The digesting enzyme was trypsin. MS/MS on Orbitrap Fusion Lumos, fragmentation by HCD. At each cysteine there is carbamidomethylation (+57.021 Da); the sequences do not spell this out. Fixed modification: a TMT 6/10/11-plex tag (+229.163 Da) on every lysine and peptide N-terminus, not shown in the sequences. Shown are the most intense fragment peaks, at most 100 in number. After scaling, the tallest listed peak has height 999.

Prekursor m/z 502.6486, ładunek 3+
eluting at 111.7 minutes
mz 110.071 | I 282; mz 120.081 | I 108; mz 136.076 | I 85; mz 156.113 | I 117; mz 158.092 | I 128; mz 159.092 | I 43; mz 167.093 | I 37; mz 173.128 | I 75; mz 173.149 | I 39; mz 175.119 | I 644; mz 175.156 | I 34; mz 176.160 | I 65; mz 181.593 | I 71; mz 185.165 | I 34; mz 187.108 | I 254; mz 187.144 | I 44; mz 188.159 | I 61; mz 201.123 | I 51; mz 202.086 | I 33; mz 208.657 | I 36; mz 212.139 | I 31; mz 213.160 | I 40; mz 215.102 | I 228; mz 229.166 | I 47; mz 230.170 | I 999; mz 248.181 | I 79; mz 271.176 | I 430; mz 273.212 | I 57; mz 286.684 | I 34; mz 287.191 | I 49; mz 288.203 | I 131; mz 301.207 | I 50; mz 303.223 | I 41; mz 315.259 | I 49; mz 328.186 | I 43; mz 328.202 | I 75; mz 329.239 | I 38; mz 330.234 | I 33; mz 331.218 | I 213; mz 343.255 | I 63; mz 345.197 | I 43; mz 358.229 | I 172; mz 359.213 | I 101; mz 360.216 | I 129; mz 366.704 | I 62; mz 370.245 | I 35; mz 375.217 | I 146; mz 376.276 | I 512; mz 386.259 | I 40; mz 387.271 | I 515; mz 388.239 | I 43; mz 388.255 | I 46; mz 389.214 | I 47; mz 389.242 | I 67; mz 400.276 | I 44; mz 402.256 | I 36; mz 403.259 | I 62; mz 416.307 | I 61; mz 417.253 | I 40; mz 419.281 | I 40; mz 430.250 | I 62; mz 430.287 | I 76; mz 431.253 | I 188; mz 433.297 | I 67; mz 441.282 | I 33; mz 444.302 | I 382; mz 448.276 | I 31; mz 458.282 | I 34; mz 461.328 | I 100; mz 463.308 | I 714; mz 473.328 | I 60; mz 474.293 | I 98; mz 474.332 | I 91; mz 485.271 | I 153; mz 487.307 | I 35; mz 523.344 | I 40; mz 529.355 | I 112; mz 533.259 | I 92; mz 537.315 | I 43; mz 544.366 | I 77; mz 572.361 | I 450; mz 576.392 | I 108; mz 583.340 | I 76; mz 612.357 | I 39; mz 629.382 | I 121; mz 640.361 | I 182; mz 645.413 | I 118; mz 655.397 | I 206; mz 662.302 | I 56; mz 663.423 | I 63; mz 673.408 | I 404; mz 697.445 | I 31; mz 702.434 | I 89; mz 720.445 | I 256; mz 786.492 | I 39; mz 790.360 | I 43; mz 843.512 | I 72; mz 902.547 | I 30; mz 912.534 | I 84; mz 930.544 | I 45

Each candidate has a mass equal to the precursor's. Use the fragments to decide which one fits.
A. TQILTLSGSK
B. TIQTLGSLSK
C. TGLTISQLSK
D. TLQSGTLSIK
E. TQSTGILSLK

B

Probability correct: 99%
Interpreted peaks: 230.170 = intact tag, 463.308 = y2, 376.276 = y1, 572.361 = b3, 673.408 = b4, 444.302 = b2, 720.445 = y5, 331.218 = b1, 655.397 = b4-18, 645.413 = y4-18, 576.392 = y3, 702.434 = y5-18, 912.534 = b7-18, 544.366 = a3, 843.512 = b6, 663.423 = y4, 416.307 = a2, 930.544 = b7, 303.223 = a1, 786.492 = b5, 902.547 = a7